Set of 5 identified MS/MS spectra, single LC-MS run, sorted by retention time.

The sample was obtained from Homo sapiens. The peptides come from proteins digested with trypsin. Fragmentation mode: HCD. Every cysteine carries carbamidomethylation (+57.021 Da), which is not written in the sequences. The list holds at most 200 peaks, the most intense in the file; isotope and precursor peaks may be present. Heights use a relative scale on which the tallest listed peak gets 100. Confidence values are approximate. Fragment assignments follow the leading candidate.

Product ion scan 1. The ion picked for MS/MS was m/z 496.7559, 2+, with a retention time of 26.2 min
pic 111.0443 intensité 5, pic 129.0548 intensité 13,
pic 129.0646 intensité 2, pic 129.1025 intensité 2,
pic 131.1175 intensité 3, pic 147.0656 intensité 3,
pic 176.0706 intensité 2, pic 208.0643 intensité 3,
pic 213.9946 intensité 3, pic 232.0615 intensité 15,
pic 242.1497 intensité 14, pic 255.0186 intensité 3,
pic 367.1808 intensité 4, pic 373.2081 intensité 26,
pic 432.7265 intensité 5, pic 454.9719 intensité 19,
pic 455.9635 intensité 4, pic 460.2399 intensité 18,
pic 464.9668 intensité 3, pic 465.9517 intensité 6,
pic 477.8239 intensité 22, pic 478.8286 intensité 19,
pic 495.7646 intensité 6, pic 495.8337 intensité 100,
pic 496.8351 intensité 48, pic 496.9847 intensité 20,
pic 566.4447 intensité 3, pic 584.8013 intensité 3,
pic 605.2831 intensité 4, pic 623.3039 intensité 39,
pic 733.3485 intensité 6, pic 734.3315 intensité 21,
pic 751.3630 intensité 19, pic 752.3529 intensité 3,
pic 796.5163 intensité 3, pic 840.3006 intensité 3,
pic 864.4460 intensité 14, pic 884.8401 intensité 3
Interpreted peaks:
129.06: b2
129.10: y1-H2O
242.15: b3
367.18: y6-H2O(2+)
373.21: y3
432.73: y7(2+)
460.24: y4
623.30: y5
733.35: y6-H2O
734.33: y6-NH3
751.36: y6
864.45: y7
Proposed peptide: GALQYSPEK [very high, 99%]
Species: Homo sapiens

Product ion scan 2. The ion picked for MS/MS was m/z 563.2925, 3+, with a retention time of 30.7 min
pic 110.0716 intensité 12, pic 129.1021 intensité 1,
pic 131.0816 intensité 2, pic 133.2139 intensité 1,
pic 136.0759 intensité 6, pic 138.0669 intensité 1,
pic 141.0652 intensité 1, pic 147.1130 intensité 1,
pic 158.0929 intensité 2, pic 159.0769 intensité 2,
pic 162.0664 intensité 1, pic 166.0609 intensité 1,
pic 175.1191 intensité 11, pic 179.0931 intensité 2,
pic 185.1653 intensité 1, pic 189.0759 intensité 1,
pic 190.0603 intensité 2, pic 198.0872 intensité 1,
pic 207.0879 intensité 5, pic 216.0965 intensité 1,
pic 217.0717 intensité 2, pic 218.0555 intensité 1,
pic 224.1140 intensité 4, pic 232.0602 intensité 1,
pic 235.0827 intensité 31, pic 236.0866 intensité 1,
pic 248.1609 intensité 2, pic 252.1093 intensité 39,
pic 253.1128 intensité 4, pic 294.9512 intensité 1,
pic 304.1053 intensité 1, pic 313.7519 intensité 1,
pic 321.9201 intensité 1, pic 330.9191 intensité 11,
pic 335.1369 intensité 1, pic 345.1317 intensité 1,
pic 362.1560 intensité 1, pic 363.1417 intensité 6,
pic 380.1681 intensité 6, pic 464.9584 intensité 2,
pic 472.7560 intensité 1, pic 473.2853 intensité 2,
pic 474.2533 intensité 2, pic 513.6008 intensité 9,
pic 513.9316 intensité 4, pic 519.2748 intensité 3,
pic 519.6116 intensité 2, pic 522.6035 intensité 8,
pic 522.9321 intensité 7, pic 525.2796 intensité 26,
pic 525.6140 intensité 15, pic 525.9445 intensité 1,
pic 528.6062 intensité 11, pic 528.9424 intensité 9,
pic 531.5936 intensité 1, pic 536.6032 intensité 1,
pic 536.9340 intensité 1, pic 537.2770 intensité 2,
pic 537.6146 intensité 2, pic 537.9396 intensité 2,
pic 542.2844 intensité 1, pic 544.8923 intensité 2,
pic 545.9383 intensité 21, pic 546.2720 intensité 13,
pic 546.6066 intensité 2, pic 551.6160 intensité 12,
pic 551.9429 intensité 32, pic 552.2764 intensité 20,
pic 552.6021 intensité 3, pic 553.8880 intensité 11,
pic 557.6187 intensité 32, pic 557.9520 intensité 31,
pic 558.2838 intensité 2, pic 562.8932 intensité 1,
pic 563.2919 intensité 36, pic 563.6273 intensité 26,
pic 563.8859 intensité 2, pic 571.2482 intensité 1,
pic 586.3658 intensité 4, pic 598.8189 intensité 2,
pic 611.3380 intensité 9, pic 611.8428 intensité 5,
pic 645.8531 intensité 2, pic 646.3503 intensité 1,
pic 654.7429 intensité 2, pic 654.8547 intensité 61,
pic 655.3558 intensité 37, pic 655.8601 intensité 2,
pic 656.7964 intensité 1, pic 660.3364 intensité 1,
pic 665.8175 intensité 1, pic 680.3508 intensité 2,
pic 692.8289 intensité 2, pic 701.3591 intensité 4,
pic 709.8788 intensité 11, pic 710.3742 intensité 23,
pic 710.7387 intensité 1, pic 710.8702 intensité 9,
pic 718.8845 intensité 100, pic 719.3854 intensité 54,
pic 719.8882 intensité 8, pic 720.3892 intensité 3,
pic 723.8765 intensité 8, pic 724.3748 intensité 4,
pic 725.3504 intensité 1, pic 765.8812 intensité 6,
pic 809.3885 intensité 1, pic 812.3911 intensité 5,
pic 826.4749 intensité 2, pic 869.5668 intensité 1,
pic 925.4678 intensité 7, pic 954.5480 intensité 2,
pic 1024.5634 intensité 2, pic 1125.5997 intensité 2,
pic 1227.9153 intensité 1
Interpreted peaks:
110.07: H immonium
136.08: Y immonium
158.09: y1-NH3
175.12: y1
198.09: internal-QS-H2O
216.10: internal-QS
224.11: a2
235.08: b2-NH3
236.09: b2-NH3 13C
252.11: b2
253.11: b2 13C
362.16: b3-H2O
363.14: b3-NH3
380.17: b3
473.29: y4
525.28: y13(3+)
525.61: y13(3+) 13C
525.94: y13(3+) 13C2
557.62: prec-NH3(3+)
557.95: prec-NH3(3+) 13C
558.28: prec-NH3(3+) 13C2
563.29: prec(3+)
563.63: prec(3+) 13C
586.37: y5
611.34: y10(2+)
611.84: y10(2+) 13C
645.85: y11-H2O(2+)
646.35: y11-H2O(2+) 13C
654.85: y11(2+)
655.36: y11(2+) 13C
655.86: y11(2+) 13C2
709.88: y12-H2O(2+)
710.37: y12-NH3(2+)
710.87: y12-NH3(2+) 13C
718.88: y12(2+)
719.39: y12(2+) 13C
719.89: y12(2+) 13C2
720.39: y12(2+) 13C3
954.55: y8-NH3
Proposed peptide: NHQSSYQTRLNALR [high, 90%]
Species: Homo sapiens

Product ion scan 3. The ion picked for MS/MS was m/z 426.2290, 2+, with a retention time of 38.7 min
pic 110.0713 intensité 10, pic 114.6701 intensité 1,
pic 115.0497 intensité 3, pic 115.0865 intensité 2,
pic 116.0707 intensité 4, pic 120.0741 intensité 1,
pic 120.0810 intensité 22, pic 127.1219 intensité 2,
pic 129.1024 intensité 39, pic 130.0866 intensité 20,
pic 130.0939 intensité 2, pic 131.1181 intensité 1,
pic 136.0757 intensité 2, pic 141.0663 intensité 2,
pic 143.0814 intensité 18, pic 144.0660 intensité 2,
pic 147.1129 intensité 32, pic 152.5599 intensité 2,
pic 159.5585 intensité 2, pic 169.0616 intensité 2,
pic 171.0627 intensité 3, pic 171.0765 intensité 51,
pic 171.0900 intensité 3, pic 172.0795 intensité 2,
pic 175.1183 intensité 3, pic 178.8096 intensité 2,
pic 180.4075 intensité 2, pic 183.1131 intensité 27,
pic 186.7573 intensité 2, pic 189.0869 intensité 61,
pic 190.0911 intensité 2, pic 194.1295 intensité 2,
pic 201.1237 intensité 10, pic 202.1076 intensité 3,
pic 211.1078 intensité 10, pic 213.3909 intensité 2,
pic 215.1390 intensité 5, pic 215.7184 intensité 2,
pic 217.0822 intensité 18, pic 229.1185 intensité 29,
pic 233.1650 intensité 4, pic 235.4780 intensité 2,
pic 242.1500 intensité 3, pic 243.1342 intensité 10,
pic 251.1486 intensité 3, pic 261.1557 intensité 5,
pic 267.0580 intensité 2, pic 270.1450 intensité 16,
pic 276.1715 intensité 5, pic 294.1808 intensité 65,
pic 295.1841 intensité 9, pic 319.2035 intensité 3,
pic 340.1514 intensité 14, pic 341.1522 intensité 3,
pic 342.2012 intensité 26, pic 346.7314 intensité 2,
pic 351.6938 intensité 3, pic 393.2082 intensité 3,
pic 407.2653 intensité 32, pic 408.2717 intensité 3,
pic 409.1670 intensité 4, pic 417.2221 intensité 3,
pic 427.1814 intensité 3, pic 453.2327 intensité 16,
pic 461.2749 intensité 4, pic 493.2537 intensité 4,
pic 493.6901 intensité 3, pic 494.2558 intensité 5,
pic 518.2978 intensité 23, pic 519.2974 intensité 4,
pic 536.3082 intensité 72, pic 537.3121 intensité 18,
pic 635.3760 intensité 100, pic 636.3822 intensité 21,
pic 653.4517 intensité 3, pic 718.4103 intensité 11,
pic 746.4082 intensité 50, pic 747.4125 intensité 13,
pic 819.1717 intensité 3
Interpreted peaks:
120.08: F immonium
129.10: y1-H2O
130.09: y1-NH3
147.11: y1
183.11: internal-TV-H2O
189.09: a2
190.09: a2 13C
201.12: internal-TV
211.11: internal-VE-H2O
215.14: internal-EI-CO
217.08: b2
229.12: internal-VE
243.13: internal-EI
276.17: y2-H2O
294.18: y2
295.18: y2 13C
342.20: internal-VEI
407.27: y3
408.27: y3 13C
417.22: prec-H2O(2+)
518.30: y4-H2O
519.30: y4-H2O 13C
536.31: y4
537.31: y4 13C
635.38: y5
636.38: y5 13C
718.41: y6-H2O
Proposed peptide: N(deam)TVEIFK [very high, 99%]
Species: Homo sapiens

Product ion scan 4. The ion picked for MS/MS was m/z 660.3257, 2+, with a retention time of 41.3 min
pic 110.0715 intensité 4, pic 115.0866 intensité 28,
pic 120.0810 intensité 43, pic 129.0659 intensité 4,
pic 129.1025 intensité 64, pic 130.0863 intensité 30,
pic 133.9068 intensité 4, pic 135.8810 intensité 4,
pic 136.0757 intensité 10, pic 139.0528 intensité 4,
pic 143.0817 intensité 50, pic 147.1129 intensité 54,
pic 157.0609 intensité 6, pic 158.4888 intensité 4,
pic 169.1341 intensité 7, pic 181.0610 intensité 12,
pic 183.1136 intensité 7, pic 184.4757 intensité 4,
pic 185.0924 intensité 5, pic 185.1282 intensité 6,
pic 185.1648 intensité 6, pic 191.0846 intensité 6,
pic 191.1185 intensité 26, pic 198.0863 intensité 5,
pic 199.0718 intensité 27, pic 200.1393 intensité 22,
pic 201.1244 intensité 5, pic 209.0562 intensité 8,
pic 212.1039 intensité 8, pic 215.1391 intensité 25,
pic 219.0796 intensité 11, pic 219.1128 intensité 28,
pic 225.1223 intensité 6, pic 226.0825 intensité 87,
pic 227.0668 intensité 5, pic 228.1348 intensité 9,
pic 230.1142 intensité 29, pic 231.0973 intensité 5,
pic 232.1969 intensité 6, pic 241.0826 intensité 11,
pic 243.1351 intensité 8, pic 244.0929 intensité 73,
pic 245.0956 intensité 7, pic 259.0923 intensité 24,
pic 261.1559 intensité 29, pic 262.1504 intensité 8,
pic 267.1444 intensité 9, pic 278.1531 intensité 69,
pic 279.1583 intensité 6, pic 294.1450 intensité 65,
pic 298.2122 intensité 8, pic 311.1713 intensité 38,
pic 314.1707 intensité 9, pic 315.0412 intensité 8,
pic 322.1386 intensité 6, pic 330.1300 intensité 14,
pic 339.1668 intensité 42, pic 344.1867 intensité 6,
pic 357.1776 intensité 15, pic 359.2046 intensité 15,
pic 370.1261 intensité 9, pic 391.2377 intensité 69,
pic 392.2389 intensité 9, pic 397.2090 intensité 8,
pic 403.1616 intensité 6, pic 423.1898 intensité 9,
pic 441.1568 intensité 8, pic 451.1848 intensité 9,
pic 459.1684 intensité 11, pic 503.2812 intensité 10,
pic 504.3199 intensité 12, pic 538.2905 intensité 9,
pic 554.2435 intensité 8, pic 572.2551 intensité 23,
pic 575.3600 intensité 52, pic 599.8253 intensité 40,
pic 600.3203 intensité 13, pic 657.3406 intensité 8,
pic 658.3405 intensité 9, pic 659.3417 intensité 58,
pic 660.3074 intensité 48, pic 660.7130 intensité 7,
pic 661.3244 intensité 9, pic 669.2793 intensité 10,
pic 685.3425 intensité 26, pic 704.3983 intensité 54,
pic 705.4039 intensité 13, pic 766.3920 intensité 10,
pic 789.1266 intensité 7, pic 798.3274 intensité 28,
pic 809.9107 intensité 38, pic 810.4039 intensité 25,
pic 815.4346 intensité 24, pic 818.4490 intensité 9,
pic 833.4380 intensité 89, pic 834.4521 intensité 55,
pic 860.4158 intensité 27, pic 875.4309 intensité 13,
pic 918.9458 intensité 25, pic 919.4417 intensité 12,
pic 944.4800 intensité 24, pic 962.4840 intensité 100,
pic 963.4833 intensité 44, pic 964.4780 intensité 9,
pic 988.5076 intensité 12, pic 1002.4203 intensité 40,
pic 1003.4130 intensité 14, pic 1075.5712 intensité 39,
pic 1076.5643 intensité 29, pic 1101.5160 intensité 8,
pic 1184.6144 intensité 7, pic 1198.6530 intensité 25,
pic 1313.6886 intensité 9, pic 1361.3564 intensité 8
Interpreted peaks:
129.10: y1-H2O
130.09: y1-NH3
147.11: y1
185.13: internal-AI
200.14: internal-NL-CO
215.14: internal-LE-CO
225.12: internal-LE-H2O
226.08: b2-H2O
227.07: b2-NH3
228.13: internal-NL
231.10: internal-EE-CO
241.08: internal-EE-H2O
243.14: internal-LE
244.09: b2
245.10: b2 13C
259.09: internal-EE
278.15: y2
279.16: y2 13C
298.21: internal-AII
314.17: internal-EAI
330.13: internal-EEA
339.17: b3-H2O
344.19: y6-NH3(2+)
357.18: b3
391.24: y3
392.24: y3 13C
504.32: y4
538.29: y9(2+)
575.36: y5
704.40: y6
705.40: y6 13C
815.43: y7-H2O
833.44: y7
944.48: y8-H2O
962.48: y8
963.48: y8 13C
1075.57: y9
Proposed peptide: ENLEEEAIIMK picked at isotope +1 [high, 90%]
Species: Homo sapiens

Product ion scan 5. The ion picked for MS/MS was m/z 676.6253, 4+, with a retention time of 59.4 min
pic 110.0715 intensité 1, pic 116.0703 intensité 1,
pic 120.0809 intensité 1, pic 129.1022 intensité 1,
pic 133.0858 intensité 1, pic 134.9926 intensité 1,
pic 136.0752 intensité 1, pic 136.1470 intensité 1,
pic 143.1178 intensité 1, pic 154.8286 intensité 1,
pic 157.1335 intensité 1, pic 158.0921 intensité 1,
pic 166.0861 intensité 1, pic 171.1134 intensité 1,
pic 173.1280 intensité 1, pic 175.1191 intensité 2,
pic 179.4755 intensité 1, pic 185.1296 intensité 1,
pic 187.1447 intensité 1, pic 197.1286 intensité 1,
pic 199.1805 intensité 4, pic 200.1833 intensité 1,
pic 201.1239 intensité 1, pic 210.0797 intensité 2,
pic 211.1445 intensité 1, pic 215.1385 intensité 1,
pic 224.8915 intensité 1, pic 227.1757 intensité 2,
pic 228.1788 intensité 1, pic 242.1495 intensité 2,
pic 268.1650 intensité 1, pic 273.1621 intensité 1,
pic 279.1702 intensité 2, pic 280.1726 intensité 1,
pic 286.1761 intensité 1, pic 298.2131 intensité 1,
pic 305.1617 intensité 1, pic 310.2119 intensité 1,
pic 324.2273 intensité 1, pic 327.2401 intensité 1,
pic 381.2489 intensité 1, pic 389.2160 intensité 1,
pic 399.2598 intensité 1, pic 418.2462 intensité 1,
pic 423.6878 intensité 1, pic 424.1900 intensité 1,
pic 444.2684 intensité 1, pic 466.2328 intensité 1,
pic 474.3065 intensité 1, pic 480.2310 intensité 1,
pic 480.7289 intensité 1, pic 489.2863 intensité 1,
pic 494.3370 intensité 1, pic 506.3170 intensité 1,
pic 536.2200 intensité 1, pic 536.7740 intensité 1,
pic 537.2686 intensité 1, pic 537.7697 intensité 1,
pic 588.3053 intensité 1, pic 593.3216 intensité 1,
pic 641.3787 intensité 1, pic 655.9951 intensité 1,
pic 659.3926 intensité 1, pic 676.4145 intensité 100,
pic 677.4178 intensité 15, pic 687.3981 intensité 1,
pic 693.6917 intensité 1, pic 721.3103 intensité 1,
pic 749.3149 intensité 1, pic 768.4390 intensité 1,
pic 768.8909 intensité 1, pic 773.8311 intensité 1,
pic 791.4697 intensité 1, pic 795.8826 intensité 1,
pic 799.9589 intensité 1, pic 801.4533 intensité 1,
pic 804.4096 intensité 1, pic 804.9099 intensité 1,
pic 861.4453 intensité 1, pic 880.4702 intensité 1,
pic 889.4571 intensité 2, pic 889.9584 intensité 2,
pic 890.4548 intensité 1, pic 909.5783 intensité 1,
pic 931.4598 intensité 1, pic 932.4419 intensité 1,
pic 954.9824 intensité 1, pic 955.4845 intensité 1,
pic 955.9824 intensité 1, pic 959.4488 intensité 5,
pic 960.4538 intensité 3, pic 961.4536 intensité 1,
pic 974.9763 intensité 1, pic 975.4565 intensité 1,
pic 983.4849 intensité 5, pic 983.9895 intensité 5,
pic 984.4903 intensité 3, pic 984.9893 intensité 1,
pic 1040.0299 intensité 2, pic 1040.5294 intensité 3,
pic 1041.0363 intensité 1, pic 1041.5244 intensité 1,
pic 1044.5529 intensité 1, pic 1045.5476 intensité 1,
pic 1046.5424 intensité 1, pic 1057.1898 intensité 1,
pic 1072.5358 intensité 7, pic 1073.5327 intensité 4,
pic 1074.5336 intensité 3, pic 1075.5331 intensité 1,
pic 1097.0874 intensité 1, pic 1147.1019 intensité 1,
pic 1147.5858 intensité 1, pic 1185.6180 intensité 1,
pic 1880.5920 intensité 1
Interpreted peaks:
110.07: H immonium
120.08: F immonium
136.08: Y immonium
158.09: y1-NH3
175.12: y1
199.18: a2
200.18: a2 13C
227.18: b2
228.18: b2 13C
242.15: internal-GLA
268.17: internal-ALT-H2O
286.18: internal-ALT
298.21: b3
399.26: internal-IALT
494.34: b5-H2O
656.00: y17(3+)
693.69: y18(3+)
768.89: y12(2+)
795.88: y13-NH3(2+)
804.41: y13(2+)
804.91: y13(2+) 13C
889.46: y15(2+)
889.96: y15(2+) 13C
890.45: y15(2+) 13C2
954.98: y16(2+)
955.48: y16(2+) 13C
955.98: y16(2+) 13C2
974.98: y17-NH3(2+)
983.48: y17(2+)
983.99: y17(2+) 13C
984.49: y17(2+) 13C2
984.99: y17(2+) 13C3
1040.03: y18(2+)
1040.53: y18(2+) 13C
1041.04: y18(2+) 13C2
1147.10: y20(2+)
Proposed peptide: LIALTLLGMGLALFRNHQSSYQTR [high, 90%]
Species: Homo sapiens